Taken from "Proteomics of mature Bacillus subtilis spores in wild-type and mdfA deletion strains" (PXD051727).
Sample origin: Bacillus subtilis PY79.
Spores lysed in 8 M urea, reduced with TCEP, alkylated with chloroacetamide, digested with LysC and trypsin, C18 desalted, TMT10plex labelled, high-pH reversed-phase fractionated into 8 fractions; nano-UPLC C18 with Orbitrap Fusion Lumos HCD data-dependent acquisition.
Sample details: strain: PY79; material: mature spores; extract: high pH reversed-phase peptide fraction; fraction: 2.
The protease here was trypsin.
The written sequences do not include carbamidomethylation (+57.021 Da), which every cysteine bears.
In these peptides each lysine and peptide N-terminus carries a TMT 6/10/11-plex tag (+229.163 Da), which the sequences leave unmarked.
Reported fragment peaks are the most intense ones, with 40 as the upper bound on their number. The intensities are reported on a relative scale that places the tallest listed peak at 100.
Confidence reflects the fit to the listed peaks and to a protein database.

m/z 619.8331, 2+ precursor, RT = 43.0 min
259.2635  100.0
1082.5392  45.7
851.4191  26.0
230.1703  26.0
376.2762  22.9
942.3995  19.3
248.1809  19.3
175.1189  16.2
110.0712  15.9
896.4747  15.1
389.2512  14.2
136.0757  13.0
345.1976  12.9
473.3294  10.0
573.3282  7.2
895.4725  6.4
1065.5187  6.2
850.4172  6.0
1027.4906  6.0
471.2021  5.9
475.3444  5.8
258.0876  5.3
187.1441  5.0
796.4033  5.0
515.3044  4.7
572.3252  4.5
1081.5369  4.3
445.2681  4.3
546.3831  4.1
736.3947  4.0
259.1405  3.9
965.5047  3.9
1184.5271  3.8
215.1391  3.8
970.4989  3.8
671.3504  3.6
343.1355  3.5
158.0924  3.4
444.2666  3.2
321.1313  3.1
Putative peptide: DVAGYDLTR, probability 99%
Modified residues: only the fixed ones | Formula: C51[13C]4H88N13[15N]O18 | Calculated monoisotopic mass: 1237.6506 Da | Precursor error: +0.9 ppm | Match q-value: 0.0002 | Protein match: Glycolate oxidase subunit GlcD (glcD, P94535) | Position in protein: 186-194 | Observed mass: 1237.652 Da
Assigned peaks:
136.0757	imm. Y
158.0924	y1-NH3
175.1189	y1
230.1703	cleaved tag
259.1405	y2-NH3
345.1976	b1
389.2512	y3
444.2666	b2
515.3044	b3
572.3252	b4
850.4172	b6